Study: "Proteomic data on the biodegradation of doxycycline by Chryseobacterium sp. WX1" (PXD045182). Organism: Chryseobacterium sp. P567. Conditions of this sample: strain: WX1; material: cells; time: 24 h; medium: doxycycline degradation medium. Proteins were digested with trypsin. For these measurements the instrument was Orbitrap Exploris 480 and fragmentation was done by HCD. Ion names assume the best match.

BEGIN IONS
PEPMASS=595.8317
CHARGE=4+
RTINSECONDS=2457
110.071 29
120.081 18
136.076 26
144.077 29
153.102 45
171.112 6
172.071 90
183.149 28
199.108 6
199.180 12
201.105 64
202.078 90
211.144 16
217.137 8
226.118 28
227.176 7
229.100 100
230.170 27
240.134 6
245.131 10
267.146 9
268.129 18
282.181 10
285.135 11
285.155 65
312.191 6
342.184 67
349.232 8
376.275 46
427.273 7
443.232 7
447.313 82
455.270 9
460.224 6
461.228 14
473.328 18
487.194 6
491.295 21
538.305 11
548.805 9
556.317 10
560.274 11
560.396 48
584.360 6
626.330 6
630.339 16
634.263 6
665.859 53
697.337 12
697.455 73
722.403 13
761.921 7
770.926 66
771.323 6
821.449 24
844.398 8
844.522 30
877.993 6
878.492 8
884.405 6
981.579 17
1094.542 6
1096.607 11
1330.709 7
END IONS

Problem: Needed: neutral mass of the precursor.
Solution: The expression (m/z − 1.00728) × 4 evaluates to 2379.298 Da.

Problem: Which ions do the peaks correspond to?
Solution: 376.275 [y1+ +K[+229.1629]], 447.313 [y2+ +A], 560.396 [y3+ +I], 697.455 [y4+ +H], 349.232 [y4++], 844.522 [y5+ +F], 282.181 [y5+++], 981.579 [y6+ +H], 491.295 [y6++], 1096.607 [y7+ +D], 548.805 [y7++], 630.339 [y8++ +Y], 1330.709 [y9+ +A], 665.859 [y9++], 722.403 [y10++ +I], 770.926 [y11++ +P], 821.449 [y12++ +T], 877.993 [y13++ +I], 172.071 [b2+ +NG], 285.155 [b3+ +L], 626.330 [b6+ +PML], 761.921 [y11-H2O++], 267.146 [b3-H2O+], 268.129 [b3-NH3+], 144.077 [a2+], 171.112 [internal-GL], 183.149 [internal-LP-CO], 199.108 [internal-TP], 199.180 [internal-LI-CO], 201.105 [internal-PM-CO], 211.144 [internal-LP], 217.137 [internal-ML-CO], 227.176 [internal-LI], 229.100 [internal-PM], 245.131 [internal-ML], 285.135 [internal-HF], 312.191 [internal-ITP], 342.184 [internal-LPM], 455.270 [internal-LPML], 487.194 [internal-AYDH], 556.317 [internal-PMLIT], 560.274 [internal-PIAYD], 110.071 [H immonium], 120.081 [F immonium], 136.076 [Y immonium], 230.170 [cleaved tag], 878.492 [y13++ 13C]

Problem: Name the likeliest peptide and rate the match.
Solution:
  NGLPMLITPIAYDHFHIAK[+229.1629], secure, 99%